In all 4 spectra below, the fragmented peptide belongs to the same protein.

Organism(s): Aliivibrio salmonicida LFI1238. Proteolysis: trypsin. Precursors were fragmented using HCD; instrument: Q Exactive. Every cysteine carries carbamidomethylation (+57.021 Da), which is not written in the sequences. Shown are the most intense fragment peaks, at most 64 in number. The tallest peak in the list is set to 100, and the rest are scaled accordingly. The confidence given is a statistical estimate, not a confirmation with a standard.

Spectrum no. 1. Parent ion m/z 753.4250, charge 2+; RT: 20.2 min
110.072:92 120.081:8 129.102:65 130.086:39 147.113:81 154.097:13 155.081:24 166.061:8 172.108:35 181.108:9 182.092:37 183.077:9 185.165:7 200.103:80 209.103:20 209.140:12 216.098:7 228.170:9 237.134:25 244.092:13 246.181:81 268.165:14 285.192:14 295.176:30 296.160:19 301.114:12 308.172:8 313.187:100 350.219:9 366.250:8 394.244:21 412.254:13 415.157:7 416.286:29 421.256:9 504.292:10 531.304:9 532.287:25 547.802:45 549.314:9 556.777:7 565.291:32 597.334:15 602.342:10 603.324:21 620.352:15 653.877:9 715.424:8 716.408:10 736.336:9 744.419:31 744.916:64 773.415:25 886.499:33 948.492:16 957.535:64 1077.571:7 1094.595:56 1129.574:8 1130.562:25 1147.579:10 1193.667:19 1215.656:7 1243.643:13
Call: QAIVHAINNEGIVK, 0.99
Peak annotations: 313.187 b3 | 110.072 imm(H) | 147.113 y1 | 246.181 y2 | 200.103 b2 | 129.102 y1-H2O | 744.916 precursor-NH3^2 | 957.535 y9 | 1094.595 y10 | 547.802 y10^2 | 130.086 y1-NH3 | 182.092 b2-H2O | 172.108 a2 | 886.499 y8 | 565.291 b11-H2O^2 | 744.419 precursor-H2O^2 | 295.176 b3-H2O | 416.286 y4 | 532.287 b5-NH3 | 1130.562 b11-NH3 | 773.415 y7 | 237.134 int. VH | 394.244 b4-H2O | 603.324 b6-NH3 | 209.103 int. HA | 1193.667 y11 | 296.160 b3-NH3 | 597.334 y11^2 | 620.352 b6 | 285.192 a3 | 1243.643 b12-NH3 | 244.092 int. NE | 412.254 b4 | 209.140 int. VH-CO | 301.114 int. NEG | 1147.579 b11 | 602.342 b6-H2O | 716.408 b7-NH3 | 228.170 y2-H2O | 653.877 y12^2 | 183.077 b2-NH3 | 531.304 b5-H2O | 350.219 int. IVH | 549.314 b5 | 421.256 int. AIVH | 181.108 int. HA-CO | 308.172 int. VHA | 715.424 b7-H2O | 1129.574 b11-H2O | 1077.571 y10-NH3 | 415.157 int. NNEG | 216.098 int. NE-CO

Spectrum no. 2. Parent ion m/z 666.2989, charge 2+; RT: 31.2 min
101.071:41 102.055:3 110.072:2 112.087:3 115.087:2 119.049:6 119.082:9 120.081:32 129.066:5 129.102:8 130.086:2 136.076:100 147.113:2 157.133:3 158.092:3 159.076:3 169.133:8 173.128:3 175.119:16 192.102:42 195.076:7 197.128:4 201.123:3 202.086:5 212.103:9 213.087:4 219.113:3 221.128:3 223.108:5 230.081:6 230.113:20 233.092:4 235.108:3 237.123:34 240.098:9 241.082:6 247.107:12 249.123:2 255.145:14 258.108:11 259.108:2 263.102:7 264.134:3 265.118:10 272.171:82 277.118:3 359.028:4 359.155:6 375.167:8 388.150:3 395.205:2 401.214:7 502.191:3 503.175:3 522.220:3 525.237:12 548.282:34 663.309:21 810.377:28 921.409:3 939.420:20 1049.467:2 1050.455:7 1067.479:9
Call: YTQEFDFEPR, 0.99
Peak annotations: 136.076 imm(Y) | 272.171 y2 | 101.071 imm(Q) | 237.123 a2 | 548.282 y4 | 120.081 imm(F) | 810.377 y6 | 663.309 y5 | 230.113 int. TQ | 939.420 y7 | 175.119 y1 | 255.145 y2-NH3 | 525.237 y8-H2O^2 | 247.107 b2-H2O | 258.108 int. QE | 265.118 b2 | 1067.479 y8 | 212.103 int. TQ-H2O | 240.098 int. QE-H2O | 375.167 b3-H2O | 263.102 int. FD | 401.214 y3 | 1050.455 y8-NH3 | 359.155 int. TQE | 277.118 int. EF | 158.092 y1-NH3 | 102.055 imm(E) | 235.108 int. FD-CO | 112.087 imm(R-NH3) | 522.220 b4 | 921.409 y7-H2O | 249.123 int. EF-CO | 1049.467 y8-H2O | 259.108 int. EF-H2O

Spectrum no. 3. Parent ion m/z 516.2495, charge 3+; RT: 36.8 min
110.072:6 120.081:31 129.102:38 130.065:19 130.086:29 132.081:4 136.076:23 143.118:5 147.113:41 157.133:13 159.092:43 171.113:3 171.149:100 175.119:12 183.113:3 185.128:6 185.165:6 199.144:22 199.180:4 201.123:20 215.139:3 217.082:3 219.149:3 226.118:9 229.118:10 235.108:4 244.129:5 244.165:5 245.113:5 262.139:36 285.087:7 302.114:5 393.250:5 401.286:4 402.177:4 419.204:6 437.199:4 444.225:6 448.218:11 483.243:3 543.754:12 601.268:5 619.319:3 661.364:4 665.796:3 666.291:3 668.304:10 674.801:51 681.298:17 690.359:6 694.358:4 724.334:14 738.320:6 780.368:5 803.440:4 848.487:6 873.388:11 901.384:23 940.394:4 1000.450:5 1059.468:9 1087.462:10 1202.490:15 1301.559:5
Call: VVFDRFDGYWDK, 0.99
Peak annotations: 171.149 a2 | 674.801 y10^2 | 159.092 imm(W) | 147.113 y1 | 129.102 y1-H2O | 262.139 y2 | 120.081 imm(F) | 130.086 y1-NH3 | 136.076 imm(Y) | 199.144 b2 | 724.334 y11^2 | 543.754 y8^2 | 448.218 y3 | 668.304 y5 | 419.204 int. FDR | 601.268 y9^2 | 244.129 y2-H2O | 245.113 y2-NH3 | 302.114 int. WD | 666.291 y10-NH3^2 | 665.796 y10-H2O^2

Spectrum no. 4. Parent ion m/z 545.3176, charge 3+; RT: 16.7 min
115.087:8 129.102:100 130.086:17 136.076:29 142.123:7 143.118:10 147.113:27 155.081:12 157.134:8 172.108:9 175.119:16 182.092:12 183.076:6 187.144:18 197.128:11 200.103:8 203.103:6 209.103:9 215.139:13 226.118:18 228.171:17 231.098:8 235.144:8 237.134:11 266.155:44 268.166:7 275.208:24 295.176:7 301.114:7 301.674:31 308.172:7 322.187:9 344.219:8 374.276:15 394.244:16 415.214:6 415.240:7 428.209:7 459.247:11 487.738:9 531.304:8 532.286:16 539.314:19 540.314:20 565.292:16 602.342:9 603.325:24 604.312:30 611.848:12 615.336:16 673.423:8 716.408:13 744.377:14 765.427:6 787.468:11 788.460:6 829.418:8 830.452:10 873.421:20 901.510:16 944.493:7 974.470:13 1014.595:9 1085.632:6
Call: QAIVHAINNEGIVKK, 0.99
Peak annotations: 129.102 y1-H2O | 266.155 b5-H2O^2 | 301.674 b6-H2O^2 | 147.113 y1 | 603.325 b6-NH3 | 275.208 y2 | 539.314 precursor-H2O^3 | 228.171 int. VK | 130.086 y1-NH3 | 901.510 y8 | 532.286 b5-NH3 | 565.292 b11-H2O^2 | 374.276 y3 | 716.408 b7-NH3 | 182.092 b2-H2O | 611.848 y11^2 | 787.468 y7 | 237.134 int. VH | 830.452 b8-NH3 | 602.342 b6-H2O | 1014.595 y9 | 172.108 a2 | 209.103 int. HA | 200.103 b2 | 531.304 b5-H2O | 673.423 y6 | 308.172 int. VHA | 301.114 int. NEG | 415.240 b8-H2O^2 | 295.176 b3-H2O | 944.493 b9-NH3 | 183.076 b2-NH3 | 1085.632 y10
Apparently also in the isolation window: ITEEGVHFR/2 at m/z 544.28, with 175.119 y1 | 215.139 b2 | 322.187 y2 | 459.247 y3 | 615.336 y5 | 744.377 y6 | 873.421 y7 | 974.470 y8

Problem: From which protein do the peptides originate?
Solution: Transport protein, extracellular solute-binding protein (VSAL_I0095, B6EP54).

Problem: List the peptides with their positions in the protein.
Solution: YTQEFDFEPR (61-70), VVFDRFDGYWDK (203-214), QAIVHAINNEGIVK (293-306), QAIVHAINNEGIVKK (293-307).

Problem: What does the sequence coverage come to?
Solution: 37 of 517 residues (7%).